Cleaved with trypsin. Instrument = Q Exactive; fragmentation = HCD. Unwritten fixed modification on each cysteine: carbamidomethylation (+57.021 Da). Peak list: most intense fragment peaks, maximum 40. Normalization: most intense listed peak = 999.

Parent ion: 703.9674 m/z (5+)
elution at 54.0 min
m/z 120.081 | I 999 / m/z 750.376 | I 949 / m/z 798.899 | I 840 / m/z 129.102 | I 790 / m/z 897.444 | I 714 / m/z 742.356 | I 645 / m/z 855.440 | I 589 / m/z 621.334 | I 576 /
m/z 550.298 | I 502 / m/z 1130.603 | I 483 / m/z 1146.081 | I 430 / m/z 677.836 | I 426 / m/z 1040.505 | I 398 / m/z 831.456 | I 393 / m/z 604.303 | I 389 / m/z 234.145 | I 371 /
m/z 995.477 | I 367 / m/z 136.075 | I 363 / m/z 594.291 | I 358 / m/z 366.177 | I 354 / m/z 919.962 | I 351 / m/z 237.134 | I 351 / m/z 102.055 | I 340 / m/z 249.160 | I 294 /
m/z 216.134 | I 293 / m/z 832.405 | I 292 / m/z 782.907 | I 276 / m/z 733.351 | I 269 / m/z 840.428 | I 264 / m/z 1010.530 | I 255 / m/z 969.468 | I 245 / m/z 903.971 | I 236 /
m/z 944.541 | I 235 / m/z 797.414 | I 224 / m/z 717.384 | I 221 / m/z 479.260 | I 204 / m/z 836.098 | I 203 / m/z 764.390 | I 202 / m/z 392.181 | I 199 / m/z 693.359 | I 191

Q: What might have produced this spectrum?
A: VHELAAEFISKPQNLEILEGEKAEFVCSISK
Assignment confidence: near certain, 99%

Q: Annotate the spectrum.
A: imm F 120.081 | b7 750.376 | y14^2 798.899 | y1-18 129.102 | b8 897.444 | y13^2 742.356 | y15^2 855.440 | b6 621.334 | b5 550.298 | y20^2 1146.081 | y12^2 677.836 | y9 1040.505 | y2 234.145 | y5 594.291 | b3 366.177 | y16^2 919.962 | b2 237.134 | imm E 102.055 | y2-18 216.134 | b14^2 782.907 | y13-18^2 733.351 | y7 840.428 | b9 1010.530 | y8 969.468 | b16^2 903.971 | b4 479.260 | y22^3 836.098 | y20^3 764.390 | y6 693.359

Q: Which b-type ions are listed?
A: b2, b3, b4, b5, b6, b7, b8, b9, b14 and b16.

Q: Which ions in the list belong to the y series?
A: y2, y5, y6, y7, y8, y9, y12, y13, y14, y15, y16, y20 and y22.